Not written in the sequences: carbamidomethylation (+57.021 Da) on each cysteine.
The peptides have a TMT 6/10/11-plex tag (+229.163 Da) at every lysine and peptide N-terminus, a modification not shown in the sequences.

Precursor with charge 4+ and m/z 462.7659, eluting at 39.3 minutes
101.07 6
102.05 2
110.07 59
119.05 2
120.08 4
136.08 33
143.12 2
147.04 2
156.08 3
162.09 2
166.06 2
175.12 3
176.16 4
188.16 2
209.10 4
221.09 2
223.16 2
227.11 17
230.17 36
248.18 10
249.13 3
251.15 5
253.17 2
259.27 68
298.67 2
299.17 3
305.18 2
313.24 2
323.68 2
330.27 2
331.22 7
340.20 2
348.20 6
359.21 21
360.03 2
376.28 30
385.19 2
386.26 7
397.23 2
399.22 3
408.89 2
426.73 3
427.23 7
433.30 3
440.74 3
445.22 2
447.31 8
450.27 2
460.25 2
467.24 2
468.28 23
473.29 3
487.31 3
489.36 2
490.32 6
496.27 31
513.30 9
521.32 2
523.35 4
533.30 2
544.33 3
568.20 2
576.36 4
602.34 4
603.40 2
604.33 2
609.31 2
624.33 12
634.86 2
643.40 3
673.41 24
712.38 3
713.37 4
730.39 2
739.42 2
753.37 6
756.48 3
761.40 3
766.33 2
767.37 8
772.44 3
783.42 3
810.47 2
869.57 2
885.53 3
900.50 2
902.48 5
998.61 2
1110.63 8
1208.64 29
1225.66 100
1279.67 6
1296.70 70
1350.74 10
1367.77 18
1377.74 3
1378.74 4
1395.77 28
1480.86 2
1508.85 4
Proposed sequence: EHQEKDAVLLHA
Assignment confidence: 0.99
Other contenders: none in contention
Mods: only the fixed ones | Formula: C76[13C]8H136N20[15N]2O24 | Calculated mass: 1847.0307 Da | Error: +2.1 ppm | Explained intensity: 59% | Cleavage: one end was not made by the enzyme | Order not shown by the fragments: H11-A12
Peak annotations:
1225.66 b6+
1296.70 b7+
110.07 imm H
230.17 cleaved tag
496.27 b2+
1208.64 b6-NH3+
1395.77 b8+
468.28 a2+
359.21 b1+
1367.77 a8+
227.11 y2+
624.33 b3+
1110.63 b5+
331.22 a1+
1279.67 b7-NH3+
753.37 b4+
101.07 imm Q
251.15 int(LH)
209.10 y2-H2O+
1378.74 b8-NH3+
602.34 int(EKD)
1508.85 b9+
473.29 int(KD)
544.33 int(KDA)
399.22 int(DAVL)
487.31 int(EK)
643.40 int(KDAV)
730.39 int(QEKD)
223.16 int(LH-CO)
340.20 y3+
102.05 imm E
604.33 b6-H2O++
1480.86 a9+

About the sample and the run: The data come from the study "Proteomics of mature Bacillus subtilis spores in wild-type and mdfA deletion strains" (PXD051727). Species sampled: Bacillus subtilis PY79. Recorded for this sample: strain: PY79; material: mature spores; extract: high pH reversed-phase peptide fraction; fraction: 2. Digestion enzyme: trypsin. MS instrument: Orbitrap Fusion.